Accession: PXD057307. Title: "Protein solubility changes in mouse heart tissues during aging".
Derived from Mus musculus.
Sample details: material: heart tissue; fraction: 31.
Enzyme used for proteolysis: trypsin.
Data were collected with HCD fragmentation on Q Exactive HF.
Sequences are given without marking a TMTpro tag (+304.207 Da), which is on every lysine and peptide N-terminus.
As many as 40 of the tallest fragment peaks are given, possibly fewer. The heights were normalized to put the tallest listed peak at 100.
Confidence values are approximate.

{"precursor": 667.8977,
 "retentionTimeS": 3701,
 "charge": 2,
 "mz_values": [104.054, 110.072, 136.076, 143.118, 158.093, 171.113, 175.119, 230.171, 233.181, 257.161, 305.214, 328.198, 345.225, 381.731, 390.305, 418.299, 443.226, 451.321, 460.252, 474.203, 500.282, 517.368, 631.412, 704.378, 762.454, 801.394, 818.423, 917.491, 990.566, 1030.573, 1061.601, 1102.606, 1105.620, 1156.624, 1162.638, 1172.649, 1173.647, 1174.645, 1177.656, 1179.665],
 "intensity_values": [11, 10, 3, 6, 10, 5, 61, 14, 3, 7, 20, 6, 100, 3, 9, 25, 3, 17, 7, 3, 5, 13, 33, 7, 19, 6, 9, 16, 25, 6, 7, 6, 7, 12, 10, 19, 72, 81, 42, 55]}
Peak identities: 104.054 immonium M | 143.118 internal AV-CO | 158.093 y1-NH3+ | 171.113 internal AV | 175.119 y1+ | 257.161 y2-NH3+ | 305.214 cleaved tag | 328.198 y3-NH3+ | 345.225 y3+ | 390.305 a1+ | 418.299 b1+ | 443.226 y4-NH3+ | 460.252 y4+ | 474.203 internal NMLD | 517.368 b2+ | 631.412 b3+ | 704.378 y6+ | 762.454 b4+ | 801.394 y7-NH3+ | 818.423 y7+ | 917.491 y8+ | 990.566 b6+ | 1061.601 b7+
Top candidate: LVNMLDAVR
ID confidence: almost certain
PTMs: only the fixed ones
Elemental formula: C52[13C]7H104N14[15N]2O16S
Theoretical neutral mass: 1333.7712 Da
Error: +7.2 ppm
Matched intensity: 53%
Organism: Mus musculus
Measured neutral mass: 1333.781 Da